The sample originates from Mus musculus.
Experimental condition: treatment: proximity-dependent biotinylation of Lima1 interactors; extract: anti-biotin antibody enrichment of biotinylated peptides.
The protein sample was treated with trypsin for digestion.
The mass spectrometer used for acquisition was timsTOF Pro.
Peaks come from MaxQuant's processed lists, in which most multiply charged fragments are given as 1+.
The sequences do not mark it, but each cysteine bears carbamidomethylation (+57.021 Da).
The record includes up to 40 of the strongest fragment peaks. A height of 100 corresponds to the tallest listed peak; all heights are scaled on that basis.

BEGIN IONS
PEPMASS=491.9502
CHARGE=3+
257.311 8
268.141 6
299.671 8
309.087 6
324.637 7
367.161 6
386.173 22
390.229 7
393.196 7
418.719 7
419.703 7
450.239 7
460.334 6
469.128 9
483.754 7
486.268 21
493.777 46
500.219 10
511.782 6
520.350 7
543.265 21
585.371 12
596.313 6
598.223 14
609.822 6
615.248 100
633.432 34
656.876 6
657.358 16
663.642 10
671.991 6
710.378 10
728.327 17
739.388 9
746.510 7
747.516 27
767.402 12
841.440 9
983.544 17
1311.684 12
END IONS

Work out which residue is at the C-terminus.
Lysine (K)

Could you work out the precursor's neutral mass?
1472.829 Da, found by subtracting 1.00728 from the m/z and multiplying the difference by 3.

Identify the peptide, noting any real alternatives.
RDNNDLLLFILK, firm, 99%

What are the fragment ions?
520.350: y4; 633.432: y5; 746.510: y6; 386.173: b3; 500.219: b4; 615.248: b5; 728.327: b6; 598.223: b5-NH3; 486.268: p-NH3 3+

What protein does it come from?
DNA replication licensing factor MCM2 (Mcm2, P97310), residues 826 to 837.

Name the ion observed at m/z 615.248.
The peak at m/z 615.248 is b5: the first 5 residues (RDNND), charge 1+.

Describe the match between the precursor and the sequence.
Calculation gives m/z 491.9523, hence an error of -4.3 ppm.

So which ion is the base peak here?
Peak at m/z 615.248, assigned b5: the first 5 residues (RDNND), charge 1+.